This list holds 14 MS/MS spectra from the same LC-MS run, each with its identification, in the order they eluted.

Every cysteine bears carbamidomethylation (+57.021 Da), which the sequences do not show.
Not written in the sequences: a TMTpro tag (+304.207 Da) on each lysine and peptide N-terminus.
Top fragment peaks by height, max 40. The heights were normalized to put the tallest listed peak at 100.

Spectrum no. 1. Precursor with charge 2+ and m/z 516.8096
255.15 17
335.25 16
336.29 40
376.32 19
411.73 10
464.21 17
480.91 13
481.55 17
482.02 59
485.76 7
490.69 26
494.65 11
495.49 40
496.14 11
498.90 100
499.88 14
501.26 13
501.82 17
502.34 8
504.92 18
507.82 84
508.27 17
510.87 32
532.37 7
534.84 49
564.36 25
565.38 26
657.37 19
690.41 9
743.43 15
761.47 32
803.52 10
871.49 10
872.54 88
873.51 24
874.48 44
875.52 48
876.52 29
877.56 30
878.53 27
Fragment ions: 501.26 (y(5)), 657.37 (y(7)), 376.32 (b(1)), 532.37 (b(3)), 690.41 (b(5)), 761.47 (b(6)), 255.15 (y(2)-NH3), 743.43 (b(6)-H2O), 507.82 (precursor-H2O²⁺)
Interpretation: AGVASAPR
Conf.: 0.98

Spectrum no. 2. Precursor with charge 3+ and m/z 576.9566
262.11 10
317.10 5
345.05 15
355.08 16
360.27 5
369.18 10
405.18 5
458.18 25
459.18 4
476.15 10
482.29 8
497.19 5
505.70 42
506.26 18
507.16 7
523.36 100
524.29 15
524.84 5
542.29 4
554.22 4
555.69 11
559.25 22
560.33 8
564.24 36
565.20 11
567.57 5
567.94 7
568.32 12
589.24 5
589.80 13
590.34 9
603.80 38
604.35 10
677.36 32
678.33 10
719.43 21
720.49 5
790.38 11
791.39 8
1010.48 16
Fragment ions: 523.36 (y(5)), 262.11 (y(5)²⁺), 719.43 (y(7)), 360.27 (y(7)²⁺), 555.69 (y(10)²⁺), 1010.48 (b(6)), 505.70 (b(6)²⁺), 554.22 (b(7)²⁺), 603.80 (b(8)²⁺), 524.29 (y(5) 13C), 720.49 (y(7) 13C)
Interpretation: EGEENM(ox)PVPPPGR
Conf.: 0.90

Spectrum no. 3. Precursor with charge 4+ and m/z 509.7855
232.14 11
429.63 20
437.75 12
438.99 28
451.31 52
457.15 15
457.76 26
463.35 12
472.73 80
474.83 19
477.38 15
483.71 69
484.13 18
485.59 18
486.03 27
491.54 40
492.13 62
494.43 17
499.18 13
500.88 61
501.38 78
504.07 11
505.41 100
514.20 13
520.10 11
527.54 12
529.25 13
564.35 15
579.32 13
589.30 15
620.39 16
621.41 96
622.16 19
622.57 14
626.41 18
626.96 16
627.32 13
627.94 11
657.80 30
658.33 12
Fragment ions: 451.31 (y(1)), 564.35 (y(2)), 621.41 (y(3)), 589.30 (b(7)²⁺), 657.80 (b(8)²⁺), 472.73 (b(9)³⁺), 505.41 (precursor-H2O⁴⁺)
Interpretation: REVEQACHTGLK
Conf.: 0.85

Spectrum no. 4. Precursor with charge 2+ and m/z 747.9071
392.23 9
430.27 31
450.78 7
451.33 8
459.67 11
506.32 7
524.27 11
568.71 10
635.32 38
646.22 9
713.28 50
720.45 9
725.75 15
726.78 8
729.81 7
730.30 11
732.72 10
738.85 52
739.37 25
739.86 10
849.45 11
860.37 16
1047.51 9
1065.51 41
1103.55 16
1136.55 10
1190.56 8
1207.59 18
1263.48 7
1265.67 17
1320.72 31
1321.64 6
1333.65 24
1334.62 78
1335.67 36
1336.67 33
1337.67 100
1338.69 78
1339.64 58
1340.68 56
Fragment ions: 430.27 (y(4)), 646.22 (y(6)), 860.37 (y(8)), 1103.55 (y(10)), 392.23 (b(1)), 506.32 (b(2)), 635.32 (b(3)), 849.45 (b(5)), 1065.51 (b(7)), 1136.55 (b(8)), 1207.59 (b(9)), 1320.72 (b(10)), 1047.51 (b(7)-H2O), 1190.56 (b(9)-NH3), 720.45 (a(4)), 730.30 (b(4)-H2O or y(7)-NH3), 738.85 (precursor-H2O²⁺), 1321.64 (b(10) 13C)
Interpretation: SNEITSEAALR
Conf.: 0.99

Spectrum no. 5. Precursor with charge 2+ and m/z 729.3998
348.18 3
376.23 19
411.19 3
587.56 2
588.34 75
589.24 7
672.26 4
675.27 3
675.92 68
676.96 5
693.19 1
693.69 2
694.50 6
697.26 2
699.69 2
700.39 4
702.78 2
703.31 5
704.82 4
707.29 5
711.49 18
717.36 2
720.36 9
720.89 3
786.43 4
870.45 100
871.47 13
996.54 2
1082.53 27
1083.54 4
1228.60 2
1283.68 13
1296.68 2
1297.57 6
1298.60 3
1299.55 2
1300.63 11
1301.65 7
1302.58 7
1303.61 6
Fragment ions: 672.26 (y(6)), 870.45 (y(8)), 1082.53 (y(10)), 376.23 (b(1)), 588.34 (b(3)), 786.43 (b(5)), 996.54 (b(7)), 1283.68 (b(10)), 348.18 (a(1)), 720.36 (precursor-H2O²⁺), 589.24 (b(3) 13C), 871.47 (y(8) 13C), 1083.54 (y(10) 13C)
Interpretation: APDPTPLTADR
Conf.: 0.99

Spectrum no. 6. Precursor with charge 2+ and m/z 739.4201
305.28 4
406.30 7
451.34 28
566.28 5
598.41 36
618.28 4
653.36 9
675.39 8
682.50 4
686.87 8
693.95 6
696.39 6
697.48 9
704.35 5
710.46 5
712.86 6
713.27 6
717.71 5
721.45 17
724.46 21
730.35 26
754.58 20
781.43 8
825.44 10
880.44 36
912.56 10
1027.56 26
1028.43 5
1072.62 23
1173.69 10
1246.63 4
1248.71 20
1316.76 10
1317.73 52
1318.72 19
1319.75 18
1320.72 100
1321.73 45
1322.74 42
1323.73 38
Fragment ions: 451.34 (y(1)), 598.41 (y(2)), 697.48 (y(3)), 754.58 (y(4)), 825.44 (y(5)), 912.56 (y(6)), 1072.62 (y(7)), 406.30 (b(1)), 566.28 (b(2)), 653.36 (b(3)), 724.46 (b(4)), 781.43 (b(5)), 880.44 (b(6)), 1027.56 (b(7)), 696.39 (a(4)), 730.35 (precursor-H2O²⁺), 1028.43 (b(7) 13C)
Interpretation: TCSAGVFK
Conf.: 0.99

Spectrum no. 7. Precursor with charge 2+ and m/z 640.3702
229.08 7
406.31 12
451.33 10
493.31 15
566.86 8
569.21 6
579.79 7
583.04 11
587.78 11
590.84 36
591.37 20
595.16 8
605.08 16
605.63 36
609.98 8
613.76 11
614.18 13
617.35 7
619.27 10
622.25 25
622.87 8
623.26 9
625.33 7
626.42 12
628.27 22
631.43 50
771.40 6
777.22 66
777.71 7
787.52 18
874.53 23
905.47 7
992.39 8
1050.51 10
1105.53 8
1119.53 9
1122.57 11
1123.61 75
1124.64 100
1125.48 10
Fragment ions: 787.52 (y(7)), 874.53 (y(8)), 406.31 (b(1)), 493.31 (b(2)), 905.47 (b(6)), 1105.53 (b(8)), 631.43 (precursor-H2O²⁺)
Interpretation: TSPPFASLR
Conf.: 0.99

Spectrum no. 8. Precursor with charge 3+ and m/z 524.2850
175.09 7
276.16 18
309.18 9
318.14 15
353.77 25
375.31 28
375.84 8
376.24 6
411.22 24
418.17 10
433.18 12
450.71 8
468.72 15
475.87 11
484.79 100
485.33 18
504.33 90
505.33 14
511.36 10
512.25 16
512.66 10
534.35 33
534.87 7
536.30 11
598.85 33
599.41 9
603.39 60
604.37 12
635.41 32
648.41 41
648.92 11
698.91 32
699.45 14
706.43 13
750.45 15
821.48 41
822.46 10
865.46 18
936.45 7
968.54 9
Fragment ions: 175.09 (y(1)), 276.16 (y(2)), 375.31 (y(3)), 504.33 (y(4)), 603.39 (y(5)), 750.45 (y(6)), 375.84 (y(6)²⁺), 865.46 (y(7)), 433.18 (y(7)²⁺), 936.45 (y(8)), 468.72 (y(8)²⁺), 536.30 (b(3)), 635.41 (b(4)), 706.43 (b(5)), 353.77 (b(5)²⁺), 821.48 (b(6)), 411.22 (b(6)²⁺), 968.54 (b(7)), 484.79 (b(7)²⁺), 534.35 (b(8)²⁺), 598.85 (b(9)²⁺), 648.41 (b(10)²⁺), 698.91 (b(11)²⁺), 475.87 (b(7)-H2O²⁺), 505.33 (y(4) 13C), 604.37 (y(5) 13C), 822.46 (b(6) 13C)
Interpretation: GSSVADFVEVTR
Conf.: 0.99

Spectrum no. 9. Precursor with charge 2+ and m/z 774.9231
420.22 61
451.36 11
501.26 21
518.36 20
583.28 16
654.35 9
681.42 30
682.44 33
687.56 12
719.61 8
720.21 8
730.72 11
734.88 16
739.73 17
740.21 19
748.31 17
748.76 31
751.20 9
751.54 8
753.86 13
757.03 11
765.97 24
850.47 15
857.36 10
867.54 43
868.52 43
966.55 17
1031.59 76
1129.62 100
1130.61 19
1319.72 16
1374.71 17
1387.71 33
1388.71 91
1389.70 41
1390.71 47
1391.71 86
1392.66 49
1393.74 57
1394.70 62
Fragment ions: 518.36 (y(4)), 681.42 (y(5)), 867.54 (y(7)), 966.55 (y(8)), 1129.62 (y(9)), 420.22 (b(1)), 583.28 (b(2)), 682.44 (b(3)), 868.52 (b(5)), 1031.59 (b(6)), 1374.71 (b(9)), 501.26 (y(4)-NH3), 751.54 (b(4)-H2O), 654.35 (a(3)), 850.47 (b(5)-H2O or y(7)-NH3), 765.97 (precursor-H2O²⁺), 1130.61 (y(9) 13C)
Interpretation: DYVSVYPFVR
Conf.: 0.99

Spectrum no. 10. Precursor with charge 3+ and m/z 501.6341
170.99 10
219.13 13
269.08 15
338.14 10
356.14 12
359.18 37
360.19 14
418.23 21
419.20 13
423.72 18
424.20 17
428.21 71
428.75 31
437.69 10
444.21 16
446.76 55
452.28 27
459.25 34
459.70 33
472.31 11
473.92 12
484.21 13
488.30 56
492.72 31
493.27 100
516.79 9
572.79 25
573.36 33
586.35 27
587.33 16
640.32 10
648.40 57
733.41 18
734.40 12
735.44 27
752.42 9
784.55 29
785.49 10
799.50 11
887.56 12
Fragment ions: 359.18 (y(3)), 472.31 (y(4)), 586.35 (y(5)), 418.23 (b(1)), 733.41 (b(4)), 423.72 (b(5)²⁺), 459.25 (b(6)²⁺), 516.79 (b(7)²⁺), 572.79 (b(8)²⁺)
Interpretation: LSLDLANLPSR
Conf.: 0.90

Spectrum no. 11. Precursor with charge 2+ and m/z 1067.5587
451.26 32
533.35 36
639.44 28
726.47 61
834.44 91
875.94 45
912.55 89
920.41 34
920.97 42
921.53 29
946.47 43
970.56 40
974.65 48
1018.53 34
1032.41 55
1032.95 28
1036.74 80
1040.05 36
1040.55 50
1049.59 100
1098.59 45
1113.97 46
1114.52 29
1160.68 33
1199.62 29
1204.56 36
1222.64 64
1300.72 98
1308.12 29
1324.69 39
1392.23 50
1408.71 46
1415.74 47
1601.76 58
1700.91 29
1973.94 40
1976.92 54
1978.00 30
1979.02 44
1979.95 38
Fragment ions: 451.26 (y(1)), 639.44 (y(3)), 726.47 (y(4)), 912.55 (y(5)), 1098.59 (y(6)), 1199.62 (y(7)), 1300.72 (y(8)), 1415.74 (y(9)), 1601.76 (y(10)), 1700.91 (y(11)), 533.35 (b(2)), 834.44 (b(4)), 1222.64 (b(7)), 1408.71 (b(8)), 1018.53 (b(6)-H2O)
Interpretation: EVWDTTWWSSTK
Conf.: 0.99

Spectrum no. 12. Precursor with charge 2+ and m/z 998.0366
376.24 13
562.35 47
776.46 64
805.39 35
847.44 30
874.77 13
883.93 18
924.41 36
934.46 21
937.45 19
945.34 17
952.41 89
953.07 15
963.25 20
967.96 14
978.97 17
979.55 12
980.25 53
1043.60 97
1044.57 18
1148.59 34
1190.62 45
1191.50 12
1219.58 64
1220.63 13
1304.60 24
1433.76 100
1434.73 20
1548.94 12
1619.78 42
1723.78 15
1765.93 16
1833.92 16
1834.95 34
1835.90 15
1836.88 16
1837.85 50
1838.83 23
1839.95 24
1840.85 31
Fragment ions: 776.46 (y(6)), 847.44 (y(7)), 1043.60 (y(9)), 1190.62 (y(10)), 1304.60 (y(11)), 1433.76 (y(12)), 1548.94 (y(13)), 1619.78 (y(14)), 376.24 (b(1)), 562.35 (b(3)), 805.39 (b(5)), 952.41 (b(6)), 1148.59 (b(8)), 1219.58 (b(9)), 1723.78 (b(13)), 934.46 (b(6)-H2O), 924.41 (a(6)), 1044.57 (y(9) 13C), 1191.50 (y(10) 13C), 1220.63 (b(9) 13C), 1434.73 (y(12) 13C)
Interpretation: AADENFPVAPFFLPR
Conf.: 0.99

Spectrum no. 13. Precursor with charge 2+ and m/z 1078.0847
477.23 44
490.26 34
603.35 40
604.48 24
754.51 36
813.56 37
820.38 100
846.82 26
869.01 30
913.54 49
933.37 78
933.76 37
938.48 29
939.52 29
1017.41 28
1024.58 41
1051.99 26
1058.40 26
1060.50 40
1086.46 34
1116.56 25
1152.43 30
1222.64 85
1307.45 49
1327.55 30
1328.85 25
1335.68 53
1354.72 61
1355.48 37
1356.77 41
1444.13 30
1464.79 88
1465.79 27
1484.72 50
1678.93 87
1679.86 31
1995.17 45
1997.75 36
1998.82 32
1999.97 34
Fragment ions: 490.26 (y(8)²⁺), 1222.64 (y(10)), 1335.68 (y(11)), 1464.79 (y(12)), 1678.93 (y(14)), 477.23 (b(2)), 820.38 (b(5)), 933.37 (b(6)), 1058.40 (y(9)-NH3), 1465.79 (y(12) 13C), 1679.86 (y(14) 13C)
Interpretation: GDTIEIFPVYEELAVR
Conf.: 0.90

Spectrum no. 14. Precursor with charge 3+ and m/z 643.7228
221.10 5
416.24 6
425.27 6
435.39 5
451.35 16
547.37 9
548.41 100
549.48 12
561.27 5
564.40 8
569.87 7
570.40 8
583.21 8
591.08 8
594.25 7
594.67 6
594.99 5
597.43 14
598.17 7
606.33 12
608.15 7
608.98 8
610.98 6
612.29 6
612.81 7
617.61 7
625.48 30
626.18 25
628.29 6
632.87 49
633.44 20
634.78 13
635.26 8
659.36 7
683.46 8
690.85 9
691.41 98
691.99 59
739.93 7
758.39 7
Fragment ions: 451.35 (y(1)), 548.41 (y(2)), 625.48 (y(8)²⁺), 606.33 (b(7)²⁺), 691.41 (b(9)²⁺), 739.93 (b(10)²⁺), 597.43 (b(7)-H2O²⁺), 632.87 (b(8)-H2O²⁺), 549.48 (y(2) 13C)
Interpretation: YVLLWMTAVPK
Conf.: 0.90

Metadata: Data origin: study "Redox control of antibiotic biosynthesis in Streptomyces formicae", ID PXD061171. Sample species: Streptomyces formicae. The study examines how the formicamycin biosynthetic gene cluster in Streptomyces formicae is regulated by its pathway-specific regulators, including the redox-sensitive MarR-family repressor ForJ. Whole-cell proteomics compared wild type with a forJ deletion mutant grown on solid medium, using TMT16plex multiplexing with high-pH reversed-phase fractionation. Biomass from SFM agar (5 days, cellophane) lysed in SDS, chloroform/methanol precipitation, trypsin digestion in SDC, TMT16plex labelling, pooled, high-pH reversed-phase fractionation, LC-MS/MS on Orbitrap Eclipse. Experimental condition: material: whole-cell biomass; medium: SFM agar; time: 5 days growth. Peptides were produced with trypsin as the protease. The instrument was Orbitrap Eclipse, and the fragmentation method was CID. Fragment m/z values are accurate only to about 0.5.